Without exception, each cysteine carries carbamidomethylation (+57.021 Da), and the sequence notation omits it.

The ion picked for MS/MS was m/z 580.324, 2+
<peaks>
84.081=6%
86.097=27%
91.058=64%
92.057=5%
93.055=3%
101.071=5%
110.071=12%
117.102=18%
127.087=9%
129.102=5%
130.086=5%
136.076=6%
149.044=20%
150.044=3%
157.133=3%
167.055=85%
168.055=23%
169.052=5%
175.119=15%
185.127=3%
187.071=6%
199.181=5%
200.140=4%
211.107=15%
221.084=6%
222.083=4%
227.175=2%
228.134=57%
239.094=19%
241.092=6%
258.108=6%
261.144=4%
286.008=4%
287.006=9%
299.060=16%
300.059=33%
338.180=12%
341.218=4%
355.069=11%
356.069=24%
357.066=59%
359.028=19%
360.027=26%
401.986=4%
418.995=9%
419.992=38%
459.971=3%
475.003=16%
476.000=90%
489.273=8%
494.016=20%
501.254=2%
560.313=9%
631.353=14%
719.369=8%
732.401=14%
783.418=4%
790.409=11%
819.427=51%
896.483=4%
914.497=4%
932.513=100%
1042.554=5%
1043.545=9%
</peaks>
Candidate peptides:
1. VQLSTAASNLR [0.99]
Chemical formula: C48H86N16O17
Calculated mass: 1158.6357 Da
Intensity explained: 31%
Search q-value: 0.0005
Ions assigned:
<peaks>
84.081=6% ?
86.097=27% imm. L/I
91.058=64% ?
92.057=5% ?
93.055=3% ?
101.071=5% imm. Q
110.071=12% ?
117.102=18% ?
127.087=9% ?
129.102=5% ?
130.086=5% ?
136.076=6% ?
149.044=20% ?
150.044=3% ?
157.133=3% ?
167.055=85% ?
168.055=23% ?
169.052=5% ?
175.119=15% y(1)
185.127=3% ?
187.071=6% ?
199.181=5% ?
200.140=4% a(2)
211.107=15% b(2)-NH3
221.084=6% ?
222.083=4% ?
227.175=2% ?
228.134=57% b(2)
239.094=19% ?
241.092=6% ?
258.108=6% ?
261.144=4% ?
286.008=4% ?
287.006=9% ?
299.060=16% ?
300.059=33% ?
338.180=12% ?
341.218=4% b(3)
355.069=11% ?
356.069=24% ?
357.066=59% ?
359.028=19% ?
360.027=26% ?
401.986=4% ?
418.995=9% ?
419.992=38% ?
459.971=3% ?
475.003=16% ?
476.000=90% ?
489.273=8% y(4)
494.016=20% ?
501.254=2% ?
560.313=9% y(5)
631.353=14% y(6)
719.369=8% ?
732.401=14% y(7)
783.418=4% ?
790.409=11% ?
819.427=51% y(8)
896.483=4% ?
914.497=4% y(9)-H2O
932.513=100% y(9)
1042.554=5% y(10)-H2O
1043.545=9% y(10)-NH3
</peaks>

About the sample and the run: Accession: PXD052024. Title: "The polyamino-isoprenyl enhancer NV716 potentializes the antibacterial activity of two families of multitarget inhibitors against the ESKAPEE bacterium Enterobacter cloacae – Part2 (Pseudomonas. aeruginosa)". This sample is of Pseudomonas aeruginosa BWHPSA046 origin. Sample details: strain: PAO1; material: total cell lysate; extract: streptavidin enrichment of desthiobiotin-clicked proteins. The digest was prepared with trypsin. MS used: Q Exactive Plus. The peak lists were processed by MaxQuant, which moves fragments of known charge to their 1+ m/z.